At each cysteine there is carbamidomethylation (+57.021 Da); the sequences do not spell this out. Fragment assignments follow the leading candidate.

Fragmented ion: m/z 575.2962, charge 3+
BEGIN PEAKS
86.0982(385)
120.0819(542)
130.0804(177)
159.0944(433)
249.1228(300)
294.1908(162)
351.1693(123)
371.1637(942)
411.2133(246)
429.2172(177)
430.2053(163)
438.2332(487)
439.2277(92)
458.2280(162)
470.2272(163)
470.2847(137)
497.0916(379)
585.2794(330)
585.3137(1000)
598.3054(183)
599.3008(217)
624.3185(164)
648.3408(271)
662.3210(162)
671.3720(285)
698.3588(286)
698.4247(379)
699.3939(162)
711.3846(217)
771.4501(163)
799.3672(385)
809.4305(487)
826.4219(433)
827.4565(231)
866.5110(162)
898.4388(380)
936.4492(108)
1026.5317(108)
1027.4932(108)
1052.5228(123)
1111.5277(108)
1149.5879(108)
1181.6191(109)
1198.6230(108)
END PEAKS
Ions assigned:
mz,ion
585.31,y5
1198.62,y11
648.34,y12++
429.22,b3
799.37,b7
898.44,b8
809.43,y7-NH3
470.23,internal PSADV
86.10,imm L/I
120.08,imm F
159.09,imm W
Candidate sequences:
  ELWPSADVQIFGSFK [probable, 90%]
Mods: none | Elemental formula: C82H118N18O23 | Theoretical neutral mass: 1722.8617 Da | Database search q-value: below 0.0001 | Organism: Homo sapiens | Observed mass: 1722.867 Da

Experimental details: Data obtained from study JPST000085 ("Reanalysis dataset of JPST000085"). The sample analysed here came from Homo sapiens. Protein cleavage by trypsin. The peptides were measured on TripleTOF 5600.